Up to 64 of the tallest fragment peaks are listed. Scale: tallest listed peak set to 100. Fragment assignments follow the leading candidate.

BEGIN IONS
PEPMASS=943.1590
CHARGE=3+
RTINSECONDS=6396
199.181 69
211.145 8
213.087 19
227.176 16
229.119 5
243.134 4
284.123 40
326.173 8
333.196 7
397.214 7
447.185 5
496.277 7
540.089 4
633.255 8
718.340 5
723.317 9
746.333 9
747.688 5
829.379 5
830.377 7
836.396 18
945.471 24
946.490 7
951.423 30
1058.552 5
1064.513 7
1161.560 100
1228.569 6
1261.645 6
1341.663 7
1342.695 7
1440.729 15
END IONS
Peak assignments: 333.196 -> y2 +WK, 723.317 -> y5 +TC[+57.0215]E, 836.396 -> y6 +L, 951.423 -> y7 +D, 1064.513 -> y8 +L, 1161.560 -> y9 +P, 227.176 -> b2 +LI, 199.181 -> a2, 211.145 -> internal IP, 213.087 -> internal PD, 229.119 -> internal DL, 243.134 -> internal EL, 284.123 -> internal PDA, 326.173 -> internal IPD, 496.277 -> internal PADLV, 633.255 -> internal PDAYGE
Candidate: LIPDAYGELKAPADLVPLDLTC[+57.0215]EWK
Match probability: 90%
Chemical formula: C130H203N29O39S; Mass error: +1.3 ppm; Share of listed intensity explained: 74%; Bonds covered: 7 of 24; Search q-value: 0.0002; Neutral mass: 2826.455 Da

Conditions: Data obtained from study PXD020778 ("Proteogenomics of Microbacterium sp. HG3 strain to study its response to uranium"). The sample originates from Microbacterium sp. Experimental condition: strain: HG3. The protease used was trypsin. Data acquired on Q Exactive HF.